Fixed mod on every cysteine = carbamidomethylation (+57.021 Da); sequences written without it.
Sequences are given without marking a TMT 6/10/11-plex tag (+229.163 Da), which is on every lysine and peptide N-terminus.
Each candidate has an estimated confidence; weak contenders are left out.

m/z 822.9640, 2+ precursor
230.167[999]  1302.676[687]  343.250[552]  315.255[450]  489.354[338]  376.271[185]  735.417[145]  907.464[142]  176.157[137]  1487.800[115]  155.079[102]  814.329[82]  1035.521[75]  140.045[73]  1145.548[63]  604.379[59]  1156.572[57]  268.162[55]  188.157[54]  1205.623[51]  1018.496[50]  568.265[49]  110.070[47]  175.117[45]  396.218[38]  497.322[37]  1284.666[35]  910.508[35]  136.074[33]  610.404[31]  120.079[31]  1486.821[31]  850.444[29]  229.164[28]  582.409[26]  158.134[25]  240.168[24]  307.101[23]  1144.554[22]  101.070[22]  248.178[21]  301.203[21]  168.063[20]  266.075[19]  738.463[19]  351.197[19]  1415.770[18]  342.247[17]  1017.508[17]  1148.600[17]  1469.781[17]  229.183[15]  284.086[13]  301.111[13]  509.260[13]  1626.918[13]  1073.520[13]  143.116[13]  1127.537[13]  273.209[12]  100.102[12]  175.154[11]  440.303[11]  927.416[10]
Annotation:
imm. Q	101.070
PG internal	155.079
whole tag	230.167
PGI internal	268.162
QGD internal	301.111
a1	315.255
b1	343.250
y1	376.271
PGIQ internal	396.218
b2	440.303
y2	489.354
b3	497.322
y7-H2O++	509.260
PGIQGD internal	568.265
a4	582.409
y3	604.379
b4	610.404
y4	735.417
b5	738.463
y5	850.444
y6	907.464
b7	910.508
y7-H2O	1017.508
y7-NH3	1018.496
y7	1035.521
y8	1148.600
b9	1156.572
y9	1205.623
y10-H2O	1284.666
y10	1302.676
Best candidate: IPGIQGDMDLK [90%]
Modified residues: only the fixed ones
Theoretical neutral mass: 1643.9322 Da
Precursor mass error: -11.4 ppm
From protein: Chaperone protein DnaJ (NEMVEDRAFT_v1g120890, A7SJW2)
Protein positions: 286-296
Measured neutral mass: 1643.913 Da

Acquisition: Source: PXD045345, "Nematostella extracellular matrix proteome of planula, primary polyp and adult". The sample originates from Nematostella vectensis. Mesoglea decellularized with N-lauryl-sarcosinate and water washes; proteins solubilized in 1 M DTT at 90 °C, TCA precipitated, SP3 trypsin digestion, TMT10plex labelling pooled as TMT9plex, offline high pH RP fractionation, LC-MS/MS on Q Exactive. The peptides come from proteins digested with trypsin. Data were collected on Q Exactive.